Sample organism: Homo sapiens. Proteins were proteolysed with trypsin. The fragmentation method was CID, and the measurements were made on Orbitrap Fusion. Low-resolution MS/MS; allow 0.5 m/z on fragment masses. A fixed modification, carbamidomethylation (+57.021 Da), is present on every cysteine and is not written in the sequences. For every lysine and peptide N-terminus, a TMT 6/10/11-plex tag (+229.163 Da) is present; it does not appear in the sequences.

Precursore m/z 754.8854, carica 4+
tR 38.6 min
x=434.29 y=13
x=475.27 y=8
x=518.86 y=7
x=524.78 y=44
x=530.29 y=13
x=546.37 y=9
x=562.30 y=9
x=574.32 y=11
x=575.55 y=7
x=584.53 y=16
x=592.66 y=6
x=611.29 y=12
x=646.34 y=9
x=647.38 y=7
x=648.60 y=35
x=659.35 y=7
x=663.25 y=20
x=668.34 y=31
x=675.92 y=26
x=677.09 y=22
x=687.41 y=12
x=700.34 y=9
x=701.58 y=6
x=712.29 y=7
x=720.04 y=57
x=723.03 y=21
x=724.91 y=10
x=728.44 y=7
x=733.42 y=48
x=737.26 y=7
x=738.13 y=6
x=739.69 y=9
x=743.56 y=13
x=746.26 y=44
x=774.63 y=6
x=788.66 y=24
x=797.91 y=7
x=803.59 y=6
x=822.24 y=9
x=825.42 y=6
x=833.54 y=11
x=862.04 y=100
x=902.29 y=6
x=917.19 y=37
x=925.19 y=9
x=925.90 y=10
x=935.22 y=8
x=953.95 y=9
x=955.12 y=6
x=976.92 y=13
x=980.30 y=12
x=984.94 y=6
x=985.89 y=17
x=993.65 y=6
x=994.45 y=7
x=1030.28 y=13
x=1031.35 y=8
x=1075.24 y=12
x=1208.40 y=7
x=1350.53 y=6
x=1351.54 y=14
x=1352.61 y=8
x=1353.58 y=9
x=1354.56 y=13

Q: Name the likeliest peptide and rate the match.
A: STQIENQHQGAQDTSDLMSPSKR 0.99

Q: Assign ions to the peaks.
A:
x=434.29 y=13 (none)
x=475.27 y=8 (none)
x=518.86 y=7 (none)
x=524.78 y=44 (y7(2+))
x=530.29 y=13 (none)
x=546.37 y=9 (b3)
x=562.30 y=9 (none)
x=574.32 y=11 (none)
x=575.55 y=7 (none)
x=584.53 y=16 (b8(2+))
x=592.66 y=6 (none)
x=611.29 y=12 (none)
x=646.34 y=9 (none)
x=647.38 y=7 (none)
x=648.60 y=35 (b9(2+))
x=659.35 y=7 (b4)
x=663.25 y=20 (y16(3+))
x=668.34 y=31 (none)
x=675.92 y=26 (y10(2+))
x=677.09 y=22 (none)
x=687.41 y=12 (none)
x=700.34 y=9 (none)
x=701.58 y=6 (none)
x=712.29 y=7 (b11(2+))
x=720.04 y=57 (none)
x=723.03 y=21 (none)
x=724.91 y=10 (none)
x=728.44 y=7 (none)
x=733.42 y=48 (y11(2+))
x=737.26 y=7 (none)
x=738.13 y=6 (none)
x=739.69 y=9 (none)
x=743.56 y=13 (none)
x=746.26 y=44 (none)
x=774.63 y=6 (none)
x=788.66 y=24 (y12-H2O(2+) or b5)
x=797.91 y=7 (none)
x=803.59 y=6 (y5)
x=822.24 y=9 (none)
x=825.42 y=6 (none)
x=833.54 y=11 (none)
x=862.04 y=100 (none)
x=902.29 y=6 (b6)
x=917.19 y=37 (none)
x=925.19 y=9 (none)
x=925.90 y=10 (y15(2+))
x=935.22 y=8 (none)
x=953.95 y=9 (none)
x=955.12 y=6 (none)
x=976.92 y=13 (none)
x=980.30 y=12 (none)
x=984.94 y=6 (none)
x=985.89 y=17 (none)
x=993.65 y=6 (none)
x=994.45 y=7 (none)
x=1030.28 y=13 (none)
x=1031.35 y=8 (none)
x=1075.24 y=12 (none)
x=1208.40 y=7 (none)
x=1350.53 y=6 (none)
x=1351.54 y=14 (none)
x=1352.61 y=8 (none)
x=1353.58 y=9 (none)
x=1354.56 y=13 (none)

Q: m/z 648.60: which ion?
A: m/z 648.60 is due to b9(2+), that is, the first 9 residues (STQIENQHQ), charge 2+.